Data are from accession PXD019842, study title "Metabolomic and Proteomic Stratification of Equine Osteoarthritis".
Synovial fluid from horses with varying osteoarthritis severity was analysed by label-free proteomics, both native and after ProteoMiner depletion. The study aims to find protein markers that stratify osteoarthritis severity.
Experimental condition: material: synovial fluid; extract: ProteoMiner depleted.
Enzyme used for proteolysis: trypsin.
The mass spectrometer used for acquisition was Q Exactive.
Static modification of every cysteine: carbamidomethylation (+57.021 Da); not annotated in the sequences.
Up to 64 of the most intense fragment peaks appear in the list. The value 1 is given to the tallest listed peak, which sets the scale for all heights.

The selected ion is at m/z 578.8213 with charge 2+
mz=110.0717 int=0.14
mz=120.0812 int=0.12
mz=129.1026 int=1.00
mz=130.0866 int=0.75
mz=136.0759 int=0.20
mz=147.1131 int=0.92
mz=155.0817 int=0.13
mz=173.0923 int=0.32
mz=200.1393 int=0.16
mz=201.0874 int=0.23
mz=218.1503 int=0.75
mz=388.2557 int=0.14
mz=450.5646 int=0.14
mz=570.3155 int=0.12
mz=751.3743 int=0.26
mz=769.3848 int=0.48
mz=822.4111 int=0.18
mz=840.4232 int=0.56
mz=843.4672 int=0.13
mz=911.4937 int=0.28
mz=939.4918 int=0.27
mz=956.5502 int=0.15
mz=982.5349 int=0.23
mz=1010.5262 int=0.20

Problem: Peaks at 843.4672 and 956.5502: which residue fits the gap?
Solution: It works out to 113.0830, which fits leucine or isoleucine (L/I) (residue mass 113.0841).

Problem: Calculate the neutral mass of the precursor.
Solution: The calculation (m/z − 1.00728) × 2 returns 1155.628 Da.

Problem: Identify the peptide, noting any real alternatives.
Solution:
1. Q(deam)AISRPDAVAK [very high]

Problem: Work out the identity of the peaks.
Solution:
- 129.1026: y1-H2O
- 147.1131: y1
- 218.1503: y2
- 130.0866: y1-NH3
- 840.4232: b8
- 769.3848: b7
- 173.0923: a2
- 911.4937: a9
- 939.4918: b9
- 751.3743: b7-H2O
- 982.5349: a10
- 201.0874: b2
- 1010.5262: b10
- 822.4111: b8-H2O
- 200.1393: y2-H2O
- 956.5502: y9
- 388.2557: y4
- 843.4672: y8

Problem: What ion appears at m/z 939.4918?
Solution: The signal at m/z 939.4918 is annotated b9: the first 9 residues (QAISRPDAV), charge 1+.

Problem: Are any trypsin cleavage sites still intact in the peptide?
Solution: None.